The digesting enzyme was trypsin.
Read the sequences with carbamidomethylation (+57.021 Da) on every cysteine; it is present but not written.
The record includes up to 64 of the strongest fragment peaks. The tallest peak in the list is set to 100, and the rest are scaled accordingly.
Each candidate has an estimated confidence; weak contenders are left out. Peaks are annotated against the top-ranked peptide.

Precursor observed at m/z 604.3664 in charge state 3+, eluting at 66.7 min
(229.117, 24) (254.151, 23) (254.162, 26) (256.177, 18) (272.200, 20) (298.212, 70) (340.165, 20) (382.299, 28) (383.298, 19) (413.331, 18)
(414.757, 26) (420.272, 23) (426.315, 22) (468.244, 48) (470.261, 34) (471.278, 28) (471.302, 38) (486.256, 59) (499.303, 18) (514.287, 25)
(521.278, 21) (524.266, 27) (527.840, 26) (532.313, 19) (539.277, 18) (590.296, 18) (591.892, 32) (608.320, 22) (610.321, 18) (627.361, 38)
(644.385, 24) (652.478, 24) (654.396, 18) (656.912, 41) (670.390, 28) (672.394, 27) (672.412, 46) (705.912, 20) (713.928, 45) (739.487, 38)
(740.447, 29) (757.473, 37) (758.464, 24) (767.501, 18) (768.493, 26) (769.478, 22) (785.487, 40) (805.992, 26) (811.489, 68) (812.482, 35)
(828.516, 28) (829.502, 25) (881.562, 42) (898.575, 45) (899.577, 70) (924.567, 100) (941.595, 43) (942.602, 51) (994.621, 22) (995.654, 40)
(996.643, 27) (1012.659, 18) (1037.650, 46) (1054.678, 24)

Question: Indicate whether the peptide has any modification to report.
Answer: No modifications to list.

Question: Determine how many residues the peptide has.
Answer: It contains 16 residues.

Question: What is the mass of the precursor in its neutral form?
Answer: The neutral mass is 1810.077 Da, from (m/z − 1.00728) × 3.

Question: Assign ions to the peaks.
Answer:
644.39 y5
757.47 y6 +L
828.52 y7 +A
414.76 y7++
941.60 y8 +L
471.30 y8++
1054.68 y9 +L
527.84 y9++
591.89 y10++ +K
713.93 y12++ +DE
805.99 y14++ +AL
627.36 y5-NH3
740.45 y6-NH3
811.49 y7-NH3
924.57 y8-NH3
1037.65 y9-NH3
254.15 b3-H2O
298.21 int. LLA
486.26 int. LDEK
942.60 y8 13C

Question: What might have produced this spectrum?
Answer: ISALDEKLLALLAERR [secure]

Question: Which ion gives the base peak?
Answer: The signal at m/z 924.567 corresponds to y8-NH3, namely the last 8 residues (LALLAERR), charge 1+ after loss of ammonia.

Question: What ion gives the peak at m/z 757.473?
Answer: The peak at m/z 757.473 is y6: the last 6 residues (LLAERR), charge 1+.

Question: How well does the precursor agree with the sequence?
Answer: A theoretical m/z of 604.3632 puts the error at +5.4 ppm.